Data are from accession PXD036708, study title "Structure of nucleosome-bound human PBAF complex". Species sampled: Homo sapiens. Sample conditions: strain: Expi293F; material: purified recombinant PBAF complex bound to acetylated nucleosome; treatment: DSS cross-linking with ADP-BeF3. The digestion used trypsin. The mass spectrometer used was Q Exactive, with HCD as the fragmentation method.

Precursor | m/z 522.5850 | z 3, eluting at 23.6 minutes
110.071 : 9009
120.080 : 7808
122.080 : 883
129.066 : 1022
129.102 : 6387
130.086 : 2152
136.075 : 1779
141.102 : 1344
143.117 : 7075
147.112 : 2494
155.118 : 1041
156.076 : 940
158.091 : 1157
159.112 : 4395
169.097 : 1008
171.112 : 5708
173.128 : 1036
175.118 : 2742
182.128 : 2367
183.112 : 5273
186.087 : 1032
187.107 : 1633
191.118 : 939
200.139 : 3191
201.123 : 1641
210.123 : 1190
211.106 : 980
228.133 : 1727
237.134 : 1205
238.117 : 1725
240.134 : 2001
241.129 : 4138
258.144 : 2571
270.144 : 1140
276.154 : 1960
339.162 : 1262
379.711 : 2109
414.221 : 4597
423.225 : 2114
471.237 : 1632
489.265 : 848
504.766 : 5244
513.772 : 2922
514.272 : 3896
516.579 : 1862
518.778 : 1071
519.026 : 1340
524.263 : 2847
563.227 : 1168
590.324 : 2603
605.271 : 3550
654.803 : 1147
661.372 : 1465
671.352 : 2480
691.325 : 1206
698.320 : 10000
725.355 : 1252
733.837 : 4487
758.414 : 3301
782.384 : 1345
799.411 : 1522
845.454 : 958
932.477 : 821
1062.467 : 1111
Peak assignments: 147.112 y1 +K, 276.154 y2 +E, 563.227 y5 +GDD, 691.325 y6 +K, 1062.467 y10, 605.271 y11(2+) +F, 654.803 y12(2+) +V, 698.320 y13(2+) +S, 733.837 y14(2+) +A, 171.112 b2 +VA, 258.144 b3 +S, 129.102 y1-H2O, 130.086 y1-NH3, 240.134 b3-H2O, 671.352 b7-H2O, 143.117 a2, 516.579 precursor-H2O(3+), 120.080 imm. F
Top hit: VASVFANADKGDDEK
Confidence: very strong
Not ruled out: none
Calculated monoisotopic mass: 1564.7369 Da
Error: -2.4 ppm
Neutral mass: 1564.733 Da